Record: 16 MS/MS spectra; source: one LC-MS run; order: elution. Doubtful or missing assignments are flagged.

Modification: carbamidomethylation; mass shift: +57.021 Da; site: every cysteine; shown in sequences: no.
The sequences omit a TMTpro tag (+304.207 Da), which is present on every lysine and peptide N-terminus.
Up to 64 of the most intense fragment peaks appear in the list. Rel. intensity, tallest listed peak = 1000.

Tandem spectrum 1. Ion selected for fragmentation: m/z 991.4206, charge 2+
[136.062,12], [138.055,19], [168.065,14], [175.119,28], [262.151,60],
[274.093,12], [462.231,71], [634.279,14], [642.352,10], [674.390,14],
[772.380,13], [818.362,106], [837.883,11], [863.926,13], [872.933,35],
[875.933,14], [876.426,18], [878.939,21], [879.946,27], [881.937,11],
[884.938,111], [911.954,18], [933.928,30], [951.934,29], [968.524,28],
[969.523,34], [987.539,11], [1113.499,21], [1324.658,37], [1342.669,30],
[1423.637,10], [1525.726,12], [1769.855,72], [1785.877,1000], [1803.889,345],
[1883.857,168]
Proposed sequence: S[Phospho]GSRPQS[Phospho]PSGDAESR (tentative); or SGS[Phospho]RPQS[Phospho]PSGDAESR (doubtful)
The peaks do not settle the modification site.
Annotation (top candidate): y8 at 818.362; y4 at 462.231; y2 at 262.151; y1 at 175.119; b4-H3PO4 at 674.390; y6 at 634.279

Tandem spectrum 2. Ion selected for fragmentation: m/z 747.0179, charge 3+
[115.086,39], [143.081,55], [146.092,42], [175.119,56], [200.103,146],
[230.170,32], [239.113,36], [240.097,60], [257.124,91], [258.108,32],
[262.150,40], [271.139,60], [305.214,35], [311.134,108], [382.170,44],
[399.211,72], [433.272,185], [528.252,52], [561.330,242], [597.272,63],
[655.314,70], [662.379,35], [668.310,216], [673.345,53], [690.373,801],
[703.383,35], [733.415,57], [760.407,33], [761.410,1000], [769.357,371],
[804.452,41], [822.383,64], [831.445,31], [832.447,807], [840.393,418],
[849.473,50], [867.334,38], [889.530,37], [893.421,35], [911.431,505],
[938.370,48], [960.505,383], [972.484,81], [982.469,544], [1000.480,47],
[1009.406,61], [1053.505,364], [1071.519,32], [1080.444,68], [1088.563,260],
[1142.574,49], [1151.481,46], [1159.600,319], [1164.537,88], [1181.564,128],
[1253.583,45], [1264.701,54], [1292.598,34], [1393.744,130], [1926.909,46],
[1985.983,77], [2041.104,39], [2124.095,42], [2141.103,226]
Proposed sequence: QQEAAQQAAAATAS[Phospho]EHSR (confident)
Annotation: b4 at 761.410; b5 at 832.447; b3 at 690.373; y10-H3PO4 at 982.469; y9-H3PO4 at 911.431; y8-H3PO4 at 840.393; b6 at 960.505; y7-H3PO4 at 769.357; y11-H3PO4 at 1053.505; b8 at 1159.600; b7 at 1088.563; b2 at 561.330; y6-H3PO4 at 668.310; b1 at 433.272; internal AQ at 200.103; y12-H3PO4 at 1181.564; internal QQ at 257.124; y3 at 399.211; y13-H3PO4²⁺ at 655.314; y10 at 1080.444; y5-H3PO4 at 597.272; y9 at 1009.406; internal QE-H2O at 240.097; internal AAQ at 271.139; a4 at 733.415; y1 at 175.119; internal AA at 143.081; b3-NH3 at 673.345; y4 at 528.252; b8-NH3 at 1142.574; y8 at 938.370; y11 at 1151.481; a5 at 804.452; y2 at 262.150; internal AA-CO at 115.086; y7 at 867.334; a3 at 662.379; intact tag at 305.214; internal QE at 258.108

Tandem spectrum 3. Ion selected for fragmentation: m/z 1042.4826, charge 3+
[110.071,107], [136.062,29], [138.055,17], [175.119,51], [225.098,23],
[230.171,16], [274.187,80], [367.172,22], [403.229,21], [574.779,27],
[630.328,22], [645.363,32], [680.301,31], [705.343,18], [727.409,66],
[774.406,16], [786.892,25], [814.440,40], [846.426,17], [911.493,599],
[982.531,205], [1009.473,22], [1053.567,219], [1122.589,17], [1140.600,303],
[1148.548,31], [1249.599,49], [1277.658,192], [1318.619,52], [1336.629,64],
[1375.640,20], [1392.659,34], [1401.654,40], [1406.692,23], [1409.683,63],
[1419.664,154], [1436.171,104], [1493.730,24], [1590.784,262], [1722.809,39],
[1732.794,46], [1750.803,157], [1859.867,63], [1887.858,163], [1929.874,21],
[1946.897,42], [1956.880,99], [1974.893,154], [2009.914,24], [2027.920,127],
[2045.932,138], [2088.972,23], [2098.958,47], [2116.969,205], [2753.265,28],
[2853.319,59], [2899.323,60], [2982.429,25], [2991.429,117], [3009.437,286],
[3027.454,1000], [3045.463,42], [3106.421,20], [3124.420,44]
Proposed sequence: S[Phospho]RDESASETSTPSEHSAAPSPQVEVR (leaning); or SRDES[Phospho]ASETSTPSEHSAAPSPQVEVR (doubtful); or SRDESAS[Phospho]ETSTPSEHSAAPSPQVEVR (doubtful)
The peaks do not settle the modification site.
Annotation (top candidate): y8 at 911.493; y11 at 1140.600; y15 at 1590.784; y10 at 1053.567; b18-H3PO4 at 2116.969; y9 at 982.531; y12 at 1277.658; b15-H3PO4 at 1887.858; b14-H3PO4 at 1750.803; b16-H3PO4 at 1974.893; b17-H3PO4 at 2045.932; H immonium at 110.071; y2 at 274.187; y6 at 727.409; b10-H3PO4 at 1336.629; b25-H3PO4 at 2853.319; y25-H2O²⁺ at 1318.619; y1 at 175.119; b9-H3PO4 at 1249.599; y7 at 814.440; b3-H3PO4 at 645.363; b8-H3PO4 at 1148.548; b8-H3PO4²⁺ at 574.779; y15-H2O²⁺ at 786.892; y14 at 1493.730; y13 at 1406.692; internal HS at 225.098; y12-H2O²⁺ at 630.328; internal HSAA at 367.172; y3 at 403.229; y16²⁺ at 846.426; y11-H2O at 1122.589; b4-H3PO4 at 774.406

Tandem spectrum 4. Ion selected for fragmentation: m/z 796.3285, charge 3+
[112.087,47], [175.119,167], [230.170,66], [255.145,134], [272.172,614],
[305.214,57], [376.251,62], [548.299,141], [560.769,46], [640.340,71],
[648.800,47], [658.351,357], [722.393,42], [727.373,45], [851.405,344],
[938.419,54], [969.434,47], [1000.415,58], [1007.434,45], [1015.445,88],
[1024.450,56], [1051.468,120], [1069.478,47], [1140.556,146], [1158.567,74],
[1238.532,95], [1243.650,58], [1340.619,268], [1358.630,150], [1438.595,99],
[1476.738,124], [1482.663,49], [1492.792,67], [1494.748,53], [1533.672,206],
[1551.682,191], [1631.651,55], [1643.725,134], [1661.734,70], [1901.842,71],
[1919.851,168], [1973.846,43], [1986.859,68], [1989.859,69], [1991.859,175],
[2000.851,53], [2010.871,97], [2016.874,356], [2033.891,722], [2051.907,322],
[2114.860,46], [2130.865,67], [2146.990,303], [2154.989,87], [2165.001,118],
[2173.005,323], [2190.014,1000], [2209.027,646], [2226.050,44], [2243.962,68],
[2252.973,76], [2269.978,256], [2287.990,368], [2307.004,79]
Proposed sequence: AGDSTDMS[Phospho]PCRS[Phospho]PSTTPR (leaning); or AGDS[Phospho]TDMSPCRS[Phospho]PSTTPR (doubtful)
The peaks do not settle the modification site.
Annotation (top candidate): y2 at 272.172; y6 at 658.351; b6 at 851.405; y1 at 175.119; y10-H3PO4 at 1140.556; b3 at 548.299; y2-NH3 at 255.145; b8-H3PO4 at 1051.468; y12-H3PO4 at 1438.595; y10 at 1238.532; y6-H2O at 640.340; b1 at 376.251; intact tag at 305.214; b12-H3PO4 at 1631.651; R-NH3 immonium at 112.087; y7-H3PO4 at 727.373

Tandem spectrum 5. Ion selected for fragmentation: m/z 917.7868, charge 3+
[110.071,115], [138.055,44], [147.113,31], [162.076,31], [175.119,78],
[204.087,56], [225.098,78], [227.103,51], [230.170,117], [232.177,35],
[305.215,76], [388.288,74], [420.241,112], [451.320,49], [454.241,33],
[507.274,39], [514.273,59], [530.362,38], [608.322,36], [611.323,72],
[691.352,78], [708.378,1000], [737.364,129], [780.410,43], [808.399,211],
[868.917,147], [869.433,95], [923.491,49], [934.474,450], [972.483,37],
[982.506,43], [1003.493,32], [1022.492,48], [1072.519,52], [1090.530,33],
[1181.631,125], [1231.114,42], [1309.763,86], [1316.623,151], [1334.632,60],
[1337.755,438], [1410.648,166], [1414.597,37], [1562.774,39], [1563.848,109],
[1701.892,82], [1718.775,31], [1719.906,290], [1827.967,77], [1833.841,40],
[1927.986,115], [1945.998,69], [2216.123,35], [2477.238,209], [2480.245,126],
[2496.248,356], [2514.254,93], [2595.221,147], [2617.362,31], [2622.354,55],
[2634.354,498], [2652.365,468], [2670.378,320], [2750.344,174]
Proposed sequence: DSTEAPKPESS[Phospho]PEPPPGQGR (fairly confident); or DSTEAPKPES[Phospho]SPEPPPGQGR (doubtful)
The peaks do not settle the modification site.
Annotation (top candidate): y7 at 708.378; y9 at 934.474; b7 at 1337.755; b11-H3PO4 at 1719.906; b5 at 808.399; y13-H3PO4 at 1316.623; b4 at 737.364; b1 at 420.241; b9 at 1563.848; a7 at 1309.763; y7-NH3 at 691.352; y1 at 175.119; intact tag at 305.215; y6 at 611.323; b13-H3PO4 at 1945.998; y5 at 514.273; y17²⁺ at 1072.519; internal PE at 227.103; y15-H3PO4²⁺ at 923.491; b13²⁺ at 1022.492; a5 at 780.410; b2 at 507.274; internal PK at 530.362; y15²⁺ at 972.483; y13 at 1414.597; b3 at 608.322; y11-H3PO4 at 1090.530; y10-H3PO4 at 1003.493

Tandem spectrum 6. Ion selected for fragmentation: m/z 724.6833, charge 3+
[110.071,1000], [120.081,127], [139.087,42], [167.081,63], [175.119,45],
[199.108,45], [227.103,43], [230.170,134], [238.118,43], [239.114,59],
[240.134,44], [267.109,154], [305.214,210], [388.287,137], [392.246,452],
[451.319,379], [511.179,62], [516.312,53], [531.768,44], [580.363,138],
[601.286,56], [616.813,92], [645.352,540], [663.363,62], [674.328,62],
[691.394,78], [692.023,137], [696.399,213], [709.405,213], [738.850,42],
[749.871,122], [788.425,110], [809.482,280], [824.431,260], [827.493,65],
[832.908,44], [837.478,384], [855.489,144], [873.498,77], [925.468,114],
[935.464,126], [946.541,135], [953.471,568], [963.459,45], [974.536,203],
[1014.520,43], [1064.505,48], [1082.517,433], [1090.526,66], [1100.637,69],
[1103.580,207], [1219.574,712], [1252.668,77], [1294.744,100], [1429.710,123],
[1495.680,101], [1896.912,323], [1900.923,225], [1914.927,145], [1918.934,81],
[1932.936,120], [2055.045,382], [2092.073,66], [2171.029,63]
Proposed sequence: SPSS[Phospho]PIHEEDEEK (confident)
Annotation: H immonium at 110.071; b8 at 1219.574; b6 at 953.471; b4-H3PO4 at 645.352; b1 at 392.246; y6 at 1082.517; y1 at 451.319; y4 at 824.431; y3 at 709.405; intact tag at 305.214; internal HE at 267.109; b6-H3PO4 at 855.489; y2 at 580.363; prec-H3PO4³⁺ at 692.023; b6-H2O at 935.464; y9 at 1429.710; y10-H3PO4²⁺ at 749.871; a6 at 925.468; y3-H2O at 691.394; b7 at 1090.526; internal HEED at 511.179; internal HE-CO at 239.114; b8-H2O²⁺ at 601.286; y6-H2O at 1064.505

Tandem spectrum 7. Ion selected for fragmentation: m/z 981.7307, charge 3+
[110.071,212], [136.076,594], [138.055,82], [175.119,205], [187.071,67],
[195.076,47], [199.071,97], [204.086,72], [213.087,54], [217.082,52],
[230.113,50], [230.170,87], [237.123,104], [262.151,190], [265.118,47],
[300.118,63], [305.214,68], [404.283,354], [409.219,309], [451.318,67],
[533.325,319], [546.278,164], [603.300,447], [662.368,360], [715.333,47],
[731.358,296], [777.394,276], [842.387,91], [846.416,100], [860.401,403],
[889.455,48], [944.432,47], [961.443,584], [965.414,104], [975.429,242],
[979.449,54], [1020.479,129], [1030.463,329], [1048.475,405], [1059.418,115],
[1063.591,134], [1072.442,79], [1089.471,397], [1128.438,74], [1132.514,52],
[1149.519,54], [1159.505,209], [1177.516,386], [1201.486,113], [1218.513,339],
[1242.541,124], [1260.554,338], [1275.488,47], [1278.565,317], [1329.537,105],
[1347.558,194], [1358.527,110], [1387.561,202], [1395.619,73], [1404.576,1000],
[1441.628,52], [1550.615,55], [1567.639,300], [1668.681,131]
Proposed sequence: VEEDS[Phospho]DSETYGEENDEQGHFSR (fairly confident); or VEEDSDS[Phospho]ETYGEENDEQGHFSR (doubtful)
The peaks do not settle the modification site.
Annotation (top candidate): y12 at 1404.576; Y immonium at 136.076; b6-H3PO4 at 961.443; y5 at 603.300; b7-H3PO4 at 1048.475; y7 at 860.401; y9 at 1089.471; b8-H3PO4 at 1177.516; b3 at 662.368; b1 at 404.283; y10 at 1218.513; b2 at 533.325; b9-H3PO4 at 1278.565; y3 at 409.219; y13 at 1567.639; y6 at 731.358; b4 at 777.394; y8 at 975.429; H immonium at 110.071; y1 at 175.119; y12-NH3 at 1387.561; y11 at 1347.558; y2 at 262.151; y4 at 546.278; y14 at 1668.681; b6 at 1059.418; y10-NH3 at 1201.486; b9-H2O at 1358.527; y11-H2O at 1329.537; internal TY-CO at 237.123; b5-H3PO4 at 846.416; internal SE-H2O at 199.071; y7-H2O at 842.387; y9-NH3 at 1072.442; b7-H2O at 1128.438; intact tag at 305.214; internal GE at 187.071; y13-NH3 at 1550.615; b10-H3PO4 at 1441.628; internal SE at 217.082; b8 at 1275.488; internal TY at 265.118

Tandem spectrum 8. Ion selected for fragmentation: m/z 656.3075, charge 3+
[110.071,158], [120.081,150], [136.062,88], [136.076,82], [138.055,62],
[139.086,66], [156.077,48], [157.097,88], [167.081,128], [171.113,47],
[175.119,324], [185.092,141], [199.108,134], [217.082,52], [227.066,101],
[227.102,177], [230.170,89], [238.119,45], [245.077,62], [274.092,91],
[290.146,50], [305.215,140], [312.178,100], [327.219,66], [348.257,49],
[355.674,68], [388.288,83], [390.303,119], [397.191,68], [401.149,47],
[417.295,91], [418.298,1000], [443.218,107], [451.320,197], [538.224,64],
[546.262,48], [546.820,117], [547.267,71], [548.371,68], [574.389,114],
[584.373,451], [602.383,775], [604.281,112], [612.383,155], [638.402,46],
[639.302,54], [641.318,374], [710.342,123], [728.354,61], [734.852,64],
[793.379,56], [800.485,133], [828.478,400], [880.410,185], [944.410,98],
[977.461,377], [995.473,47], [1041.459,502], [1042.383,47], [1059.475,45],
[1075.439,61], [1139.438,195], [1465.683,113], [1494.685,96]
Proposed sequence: LPSPEPSM[Oxidation]S[Phospho]PTMHR (fairly confident)
Annotation: b1 at 418.298; b3 at 602.383; y9-H3PO4 at 1041.459; b3-H2O at 584.373; b5 at 828.478; y5 at 641.318; y1 at 175.119; y9 at 1139.438; internal PE at 227.102; H immonium at 110.071; internal PS at 185.092; intact tag at 305.215; internal PT at 199.108; a5 at 800.485; internal PS-H2O at 167.081; y6-H3PO4 at 710.342; a1 at 390.303; a3 at 574.389; y3 at 443.218; y2 at 312.178; y8-H3PO4 at 944.410; internal PS-CO at 157.097; y6-H3PO4²⁺ at 355.674; y9-CH4SO at 1075.439; internal PT-CO at 171.113; y8 at 1042.383

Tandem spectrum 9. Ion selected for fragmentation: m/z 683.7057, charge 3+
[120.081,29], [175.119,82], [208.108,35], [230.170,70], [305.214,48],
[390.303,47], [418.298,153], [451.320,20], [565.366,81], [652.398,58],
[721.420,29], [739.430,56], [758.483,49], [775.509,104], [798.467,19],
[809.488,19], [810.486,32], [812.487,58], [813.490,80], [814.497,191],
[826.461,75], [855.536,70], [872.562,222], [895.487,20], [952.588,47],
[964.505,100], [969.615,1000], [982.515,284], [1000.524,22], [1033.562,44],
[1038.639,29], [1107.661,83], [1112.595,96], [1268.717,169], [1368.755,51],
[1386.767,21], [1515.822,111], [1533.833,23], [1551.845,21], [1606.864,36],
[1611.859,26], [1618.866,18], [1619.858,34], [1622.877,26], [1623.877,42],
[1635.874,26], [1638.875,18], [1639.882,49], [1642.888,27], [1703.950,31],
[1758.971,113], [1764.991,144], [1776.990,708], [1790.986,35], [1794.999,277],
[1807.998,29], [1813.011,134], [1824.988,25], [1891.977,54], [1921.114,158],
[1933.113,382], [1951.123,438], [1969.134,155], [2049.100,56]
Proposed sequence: LFSSSSS[Phospho]PPPAKR (fairly confident); or LFSSSS[Phospho]SPPPAKR (doubtful)
The peaks do not settle the modification site.
Annotation (top candidate): y6 at 969.615; b7-H3PO4 at 982.515; y5 at 872.562; b1 at 418.298; y4 at 775.509; y1 at 175.119; b2 at 565.366; b5 at 826.461; y5-NH3 at 855.536; b3 at 652.398; prec at 2049.100; b4 at 739.430; y4-NH3 at 758.483; intact tag at 305.214; a1 at 390.303; y6-NH3 at 952.588; F immonium at 120.081; y7-H3PO4 at 1038.639; b4-H2O at 721.420; y12-H3PO4 at 1533.833; y11-H3PO4 at 1386.767; b6-H2O at 895.487; a5 at 798.467

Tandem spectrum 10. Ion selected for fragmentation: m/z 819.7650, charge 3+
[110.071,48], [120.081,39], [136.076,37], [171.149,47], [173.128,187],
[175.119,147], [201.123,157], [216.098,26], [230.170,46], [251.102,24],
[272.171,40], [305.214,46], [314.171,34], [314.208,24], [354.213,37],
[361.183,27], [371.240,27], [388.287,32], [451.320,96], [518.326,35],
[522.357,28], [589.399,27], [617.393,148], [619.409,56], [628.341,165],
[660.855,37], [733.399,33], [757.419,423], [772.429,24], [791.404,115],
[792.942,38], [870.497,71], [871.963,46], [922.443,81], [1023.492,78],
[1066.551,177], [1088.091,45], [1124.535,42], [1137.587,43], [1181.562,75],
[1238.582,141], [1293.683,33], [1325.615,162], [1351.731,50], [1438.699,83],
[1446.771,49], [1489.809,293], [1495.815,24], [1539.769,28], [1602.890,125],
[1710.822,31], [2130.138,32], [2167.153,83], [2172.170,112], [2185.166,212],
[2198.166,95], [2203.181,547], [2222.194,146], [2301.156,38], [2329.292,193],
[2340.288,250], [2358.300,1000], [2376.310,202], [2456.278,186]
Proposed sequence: GVGVPSS[Phospho]PVRAPPDSPTTPVR (leaning); or GVGVPS[Phospho]SPVRAPPDSPTTPVR (doubtful)
The peaks do not settle the modification site.
Annotation (top candidate): y7 at 757.419; y14 at 1489.809; y10 at 1066.551; b4 at 617.393; y1 at 175.119; b14-H3PO4 at 1602.890; b7-H3PO4 at 870.497; intact tag at 305.214; y17-H3PO4²⁺ at 871.963; y11 at 1137.587; y3-NH3 at 354.213; b10²⁺ at 660.855; b3 at 518.326; y12 at 1293.683; y3 at 371.240; a4 at 589.399

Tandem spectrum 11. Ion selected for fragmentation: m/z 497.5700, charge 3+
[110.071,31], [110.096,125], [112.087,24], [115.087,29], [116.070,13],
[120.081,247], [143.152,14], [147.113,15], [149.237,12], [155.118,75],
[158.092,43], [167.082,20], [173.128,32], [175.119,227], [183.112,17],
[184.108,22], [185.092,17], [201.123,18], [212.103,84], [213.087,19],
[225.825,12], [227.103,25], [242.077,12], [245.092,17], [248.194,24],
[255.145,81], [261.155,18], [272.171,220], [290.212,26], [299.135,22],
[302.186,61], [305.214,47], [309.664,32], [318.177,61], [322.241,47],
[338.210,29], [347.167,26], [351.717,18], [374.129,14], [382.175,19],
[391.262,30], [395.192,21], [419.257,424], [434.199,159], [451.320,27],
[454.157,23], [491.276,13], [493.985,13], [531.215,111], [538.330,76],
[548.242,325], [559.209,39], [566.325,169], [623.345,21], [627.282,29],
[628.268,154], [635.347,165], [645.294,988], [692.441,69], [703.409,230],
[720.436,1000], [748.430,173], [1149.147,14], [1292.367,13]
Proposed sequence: NFS[Phospho]LPNSGDR (confident)
Annotation: y6 at 645.294; b1 at 419.257; y5 at 548.242; F immonium at 120.081; y1 at 175.119; b4-H3PO4 at 748.430; b2 at 566.325; b3-H3PO4 at 635.347; y4 at 434.199; y6-NH3 at 628.268; y5-NH3 at 531.215; internal PN at 212.103; a2 at 538.330; intact tag at 305.214; y1-NH3 at 158.092; a1 at 391.262; y6-H2O at 627.282; y3 at 347.167; R-NH3 immonium at 112.087; internal PNS at 299.135; internal PN-CO at 184.108; internal NSGD at 374.129

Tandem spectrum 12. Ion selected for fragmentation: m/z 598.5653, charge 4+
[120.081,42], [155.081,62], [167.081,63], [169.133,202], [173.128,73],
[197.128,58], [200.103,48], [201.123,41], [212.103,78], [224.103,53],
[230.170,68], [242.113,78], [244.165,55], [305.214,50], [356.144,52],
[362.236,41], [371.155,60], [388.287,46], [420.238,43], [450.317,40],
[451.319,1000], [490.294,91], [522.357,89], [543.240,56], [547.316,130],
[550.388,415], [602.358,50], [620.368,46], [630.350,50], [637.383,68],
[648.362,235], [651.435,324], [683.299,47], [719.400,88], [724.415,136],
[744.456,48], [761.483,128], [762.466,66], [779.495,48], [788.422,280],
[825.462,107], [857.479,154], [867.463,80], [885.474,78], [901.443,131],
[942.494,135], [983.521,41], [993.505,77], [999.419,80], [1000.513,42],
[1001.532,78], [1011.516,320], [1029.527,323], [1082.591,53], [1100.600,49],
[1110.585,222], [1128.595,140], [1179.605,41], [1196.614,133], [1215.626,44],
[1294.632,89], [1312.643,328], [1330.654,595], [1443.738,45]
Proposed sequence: GQGTAS[Phospho]PGSVSDLAQTVK (confident)
Annotation: y1 at 451.319; b12-H3PO4 at 1330.654; y2 at 550.388; y3 at 651.435; b9-H3PO4 at 1029.527; b6-H3PO4 at 788.422; b4 at 648.362; b10-H3PO4 at 1128.595; b8-H3PO4 at 942.494; b3 at 547.316; y4-H2O at 761.483; b2 at 490.294; b5 at 719.400; b7-H3PO4 at 885.474; internal PGS at 242.113; internal TV-CO at 173.128; y4-NH3 at 762.466; internal PG at 155.081; internal PGSVSD at 543.240; internal PGS-H2O at 224.103; intact tag at 305.214; b4-H2O at 630.350; y4 at 779.495; internal AQ at 200.103; a4 at 620.368; b13-H3PO4 at 1443.738; b11-H3PO4 at 1215.626; b1 at 362.236; internal TV at 201.123

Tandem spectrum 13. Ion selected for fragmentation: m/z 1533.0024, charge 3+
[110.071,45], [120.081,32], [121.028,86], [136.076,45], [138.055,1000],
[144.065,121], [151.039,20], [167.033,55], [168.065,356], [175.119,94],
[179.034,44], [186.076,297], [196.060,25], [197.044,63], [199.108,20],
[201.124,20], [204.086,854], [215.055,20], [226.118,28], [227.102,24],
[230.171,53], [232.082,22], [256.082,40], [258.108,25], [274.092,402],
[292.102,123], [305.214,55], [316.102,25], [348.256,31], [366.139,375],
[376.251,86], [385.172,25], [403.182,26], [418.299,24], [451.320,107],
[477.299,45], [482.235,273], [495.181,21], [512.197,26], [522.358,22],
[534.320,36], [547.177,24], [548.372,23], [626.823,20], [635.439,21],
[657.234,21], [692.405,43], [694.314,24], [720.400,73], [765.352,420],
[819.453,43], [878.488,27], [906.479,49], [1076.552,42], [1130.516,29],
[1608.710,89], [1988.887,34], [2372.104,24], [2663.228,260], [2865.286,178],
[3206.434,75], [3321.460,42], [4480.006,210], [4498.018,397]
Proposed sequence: ATGWWS[Phospho]SDDNLDSDSGFLGGRPPGEPGGPFCLDAPDGSYR (tentative); or ATGWWSS[Phospho]DDNLDSDSGFLGGRPPGEPGGPFCLDAPDGSYR (doubtful)
The peaks do not settle the modification site.
Annotation (top candidate): y7 at 765.352; y4 at 482.235; y26 at 2663.228; y28 at 2865.286; y1 at 175.119; y15 at 1608.710; b1 at 376.251; b4 at 720.400; intact tag at 305.214; b5 at 906.479; Y immonium at 136.076; b2 at 477.299; a4 at 692.405; b3 at 534.320; y19 at 1988.887; F immonium at 120.081; a1 at 348.256; a5 at 878.488; y23 at 2372.104; y6 at 694.314

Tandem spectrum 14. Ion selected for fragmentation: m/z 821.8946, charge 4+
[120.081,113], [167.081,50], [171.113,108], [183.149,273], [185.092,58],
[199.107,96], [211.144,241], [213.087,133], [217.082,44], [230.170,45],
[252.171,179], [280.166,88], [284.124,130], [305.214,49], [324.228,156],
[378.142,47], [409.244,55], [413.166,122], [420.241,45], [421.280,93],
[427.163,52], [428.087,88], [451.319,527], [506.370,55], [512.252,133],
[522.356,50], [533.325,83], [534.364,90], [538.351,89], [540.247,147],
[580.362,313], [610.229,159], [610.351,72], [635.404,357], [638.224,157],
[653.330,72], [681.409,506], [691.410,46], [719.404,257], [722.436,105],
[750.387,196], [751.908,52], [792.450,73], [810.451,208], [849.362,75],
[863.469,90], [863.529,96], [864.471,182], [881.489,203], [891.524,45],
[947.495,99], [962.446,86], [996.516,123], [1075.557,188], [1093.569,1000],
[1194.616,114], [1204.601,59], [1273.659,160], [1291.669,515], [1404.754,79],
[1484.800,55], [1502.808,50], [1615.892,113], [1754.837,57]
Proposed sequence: DLWPMVS[Phospho]PEDTQSLSFSEESPSK (leaning)
Annotation: y1 at 451.319; y3 at 635.404; b3 at 719.404; F immonium at 120.081; y4 at 722.436; b5 at 947.495; y2 at 538.351; b2 at 533.325; intact tag at 305.214; a3 at 691.410; b1 at 420.241

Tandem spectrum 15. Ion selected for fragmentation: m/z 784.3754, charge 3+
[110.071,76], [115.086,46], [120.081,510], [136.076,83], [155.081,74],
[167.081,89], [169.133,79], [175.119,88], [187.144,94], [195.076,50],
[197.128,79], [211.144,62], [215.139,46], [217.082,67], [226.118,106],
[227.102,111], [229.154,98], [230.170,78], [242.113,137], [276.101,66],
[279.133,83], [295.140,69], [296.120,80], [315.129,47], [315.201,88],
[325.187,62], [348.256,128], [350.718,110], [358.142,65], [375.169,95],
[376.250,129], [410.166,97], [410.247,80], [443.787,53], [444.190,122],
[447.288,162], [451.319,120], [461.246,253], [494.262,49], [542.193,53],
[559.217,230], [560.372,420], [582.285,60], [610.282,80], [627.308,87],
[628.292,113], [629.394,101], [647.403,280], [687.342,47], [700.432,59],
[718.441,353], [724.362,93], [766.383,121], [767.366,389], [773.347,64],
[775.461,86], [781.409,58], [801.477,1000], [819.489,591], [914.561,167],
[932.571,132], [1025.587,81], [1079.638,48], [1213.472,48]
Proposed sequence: AALSATIFSEGQTLDS[Phospho]PQM (fairly confident)
Annotation: b6-H2O at 801.477; b6 at 819.489; F immonium at 120.081; b3 at 560.372; b5 at 718.441; b4 at 647.403; y5-H3PO4 at 559.217; b7-H2O at 914.561; b2 at 447.288; b7 at 932.571; b1 at 376.250; a1 at 348.256; y4-H3PO4 at 444.190; internal PQ at 226.118; b4-H2O at 629.394; y3 at 375.169; internal TI-CO at 187.144; internal TI-H2O at 197.128; internal SE at 217.082; y3-NH3 at 358.142; y7-H3PO4 at 773.347; b5-H2O at 700.432; b8 at 1079.638; internal EGQ at 315.129; internal TI at 215.139

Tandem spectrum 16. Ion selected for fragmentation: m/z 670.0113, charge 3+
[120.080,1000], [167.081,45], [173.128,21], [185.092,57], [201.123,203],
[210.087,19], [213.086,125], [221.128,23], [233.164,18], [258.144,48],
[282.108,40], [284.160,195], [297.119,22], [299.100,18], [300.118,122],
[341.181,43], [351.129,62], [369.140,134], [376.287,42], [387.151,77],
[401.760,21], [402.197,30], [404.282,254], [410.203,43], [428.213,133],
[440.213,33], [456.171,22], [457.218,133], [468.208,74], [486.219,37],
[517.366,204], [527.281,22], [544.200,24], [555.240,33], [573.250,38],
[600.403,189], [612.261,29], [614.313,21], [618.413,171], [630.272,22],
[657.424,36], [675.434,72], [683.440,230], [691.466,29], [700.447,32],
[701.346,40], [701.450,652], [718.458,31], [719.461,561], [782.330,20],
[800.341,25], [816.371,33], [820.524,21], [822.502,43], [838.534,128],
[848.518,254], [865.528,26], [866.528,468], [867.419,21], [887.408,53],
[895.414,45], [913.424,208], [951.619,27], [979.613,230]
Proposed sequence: VLTTFLPDSSVSGTS[Phospho]L (fairly confident); or VLTTFLPDSSVS[Phospho]GTSL (doubtful)
The peaks do not settle the modification site.
Annotation (top candidate): F immonium at 120.080; b4-H2O at 701.450; b4 at 719.461; b5 at 866.528; b5-H2O at 848.518; b1 at 404.282; b6 at 979.613; b2 at 517.366; y2-H3PO4 at 201.123; b3-H2O at 600.403; b3 at 618.413; a5 at 838.534; internal PD at 213.086; internal PDS at 300.118; internal PDSS at 387.151; internal PD-CO at 185.092; a1 at 376.287; internal PDS-H2O at 282.108; internal PDSSVS at 573.250; internal PDSSV at 486.219; a4 at 691.466; a6 at 951.619; y5 at 544.200; y2 at 299.100

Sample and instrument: This one is from Rattus norvegicus. Sample conditions: material: hippocampus; time: young adult (8 weeks old at start); extract: phosphopeptide enrichment; tmt mix: ethanol gavage and water gavage rats; fraction: 3. Enzyme: trypsin. Recorded on Q Exactive HF.